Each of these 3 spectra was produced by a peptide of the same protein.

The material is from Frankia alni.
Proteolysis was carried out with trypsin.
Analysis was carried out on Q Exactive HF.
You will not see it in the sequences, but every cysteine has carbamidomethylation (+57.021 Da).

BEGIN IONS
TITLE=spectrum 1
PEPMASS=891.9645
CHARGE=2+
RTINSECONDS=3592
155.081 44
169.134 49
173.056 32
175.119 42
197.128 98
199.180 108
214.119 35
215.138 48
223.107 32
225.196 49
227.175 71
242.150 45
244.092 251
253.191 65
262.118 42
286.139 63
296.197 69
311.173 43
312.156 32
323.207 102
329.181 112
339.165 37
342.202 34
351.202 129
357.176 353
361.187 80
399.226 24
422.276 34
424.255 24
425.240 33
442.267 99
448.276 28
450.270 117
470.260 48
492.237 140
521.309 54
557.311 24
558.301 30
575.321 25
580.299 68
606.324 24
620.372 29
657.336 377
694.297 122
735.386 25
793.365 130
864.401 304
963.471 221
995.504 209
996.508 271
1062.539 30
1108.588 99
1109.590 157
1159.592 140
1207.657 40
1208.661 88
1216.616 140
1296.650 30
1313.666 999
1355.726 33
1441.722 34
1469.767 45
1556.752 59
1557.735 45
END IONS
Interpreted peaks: 175.119 (y(1)+ +R), 492.237 (y(3)+ +WM), 694.297 (y(5)+ +SD), 793.365 (y(6)+ +V), 864.401 (y(7)+ +A), 963.471 (y(8)+ +V), 1062.539 (y(9)+ +V), 1159.592 (y(10)+ +P), 580.299 (y(10)++), 1216.616 (y(11)+ +G), 1313.666 (y(12)+ +P), 657.336 (y(12)++), 1441.722 (y(14)+ +GA), 1556.752 (y(15)+ +D), 227.175 (b(2)+ +IL), 342.202 (b(3)+ +D), 399.226 (b(4)+ +G), 470.260 (b(5)+ +A), 1296.650 (y(12)-NH3+), 606.324 (b(7)-H2O+), 199.180 (a(2)+), 442.267 (a(5)+), 155.081 (internal PG), 169.134 (internal PV-CO), 173.056 (internal DG), 197.128 (internal PV), 244.092 (internal DGA), 286.139 (internal LDG), 296.197 (internal PVV), 351.202 (internal PGPV), 357.176 (internal LDGA), 450.270 (internal PGPVV), 521.309 (internal PGPVVA)
ID: ILDGAPGPVVAVSDWMR (99%)

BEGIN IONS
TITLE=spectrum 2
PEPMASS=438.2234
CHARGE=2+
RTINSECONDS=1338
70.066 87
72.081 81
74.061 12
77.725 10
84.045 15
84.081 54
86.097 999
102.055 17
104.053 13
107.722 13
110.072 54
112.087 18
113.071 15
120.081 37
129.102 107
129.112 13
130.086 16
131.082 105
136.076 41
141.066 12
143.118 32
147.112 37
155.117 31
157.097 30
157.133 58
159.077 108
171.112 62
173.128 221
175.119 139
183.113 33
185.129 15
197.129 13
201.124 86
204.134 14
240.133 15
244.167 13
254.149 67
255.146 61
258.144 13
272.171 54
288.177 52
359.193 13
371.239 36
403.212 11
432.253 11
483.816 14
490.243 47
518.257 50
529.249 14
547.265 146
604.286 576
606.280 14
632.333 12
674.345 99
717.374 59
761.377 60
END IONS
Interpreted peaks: 175.119 (y(1)+ +R), 272.171 (y(2)+ +P), 403.212 (y(3)+ +M), 490.243 (y(4)+ +S), 547.265 (y(5)+ +G), 717.374 (y(7)+ +LG), 359.193 (y(7)++), 159.077 (b(2)+ +AS), 604.286 (b(7)+), 255.146 (y(2)-NH3+), 529.249 (y(5)-H2O+), 141.066 (b(2)-H2O+), 254.149 (b(3)-H2O+), 131.082 (a(2)+), 244.167 (a(3)+), 143.118 (internal LG-CO), 171.112 (internal LG), 173.128 (internal SL-CO), 183.113 (internal SL-H2O), 201.124 (internal SL), 240.133 (internal SLG-H2O), 258.144 (internal SLG), 70.066 (imm(P)), 86.097 (imm(L/I)), 104.053 (imm(M)), 112.087 (imm(R-NH3)), 129.112 (imm(R))
ID: ASLGGSMPR (99%)

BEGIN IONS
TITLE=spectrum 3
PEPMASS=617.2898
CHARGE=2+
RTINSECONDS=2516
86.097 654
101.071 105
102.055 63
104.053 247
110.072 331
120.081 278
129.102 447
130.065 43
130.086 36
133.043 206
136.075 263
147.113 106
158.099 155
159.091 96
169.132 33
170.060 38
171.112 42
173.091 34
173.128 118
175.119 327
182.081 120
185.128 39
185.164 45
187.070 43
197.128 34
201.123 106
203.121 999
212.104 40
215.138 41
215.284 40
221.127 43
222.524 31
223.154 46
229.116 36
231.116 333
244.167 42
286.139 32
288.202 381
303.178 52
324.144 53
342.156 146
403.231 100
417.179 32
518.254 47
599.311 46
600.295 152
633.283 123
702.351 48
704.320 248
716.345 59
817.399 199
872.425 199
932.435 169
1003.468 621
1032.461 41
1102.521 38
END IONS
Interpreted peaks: 175.119 (y(1)+ +R), 288.202 (y(2)+ +L), 403.231 (y(3)+ +D), 518.254 (y(4)+ +D), 633.283 (y(5)+ +D), 704.320 (y(6)+ +A), 817.399 (y(7)+ +L), 932.435 (y(8)+ +D), 1003.468 (y(9)+ +A), 231.116 (b(2)+ +MV), 417.179 (b(4)+ +AD), 203.121 (a(2)+), 171.112 (internal VA), 185.128 (internal LA), 187.070 (internal AD), 201.123 (internal DL-CO), 229.116 (internal DL), 286.139 (internal VAD), 86.097 (imm(L/I)), 104.053 (imm(M))
ID: MVADLADDDLR (99%)

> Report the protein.
Pyruvate dehydrogenase E1 component (aceE, Q0RFQ0).

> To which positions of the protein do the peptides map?
MVADLADDDLR (367-377), ASLGGSMPR (478-486), ILDGAPGPVVAVSDWMR (827-843).

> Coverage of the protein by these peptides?
37 of its 926 residues (4%).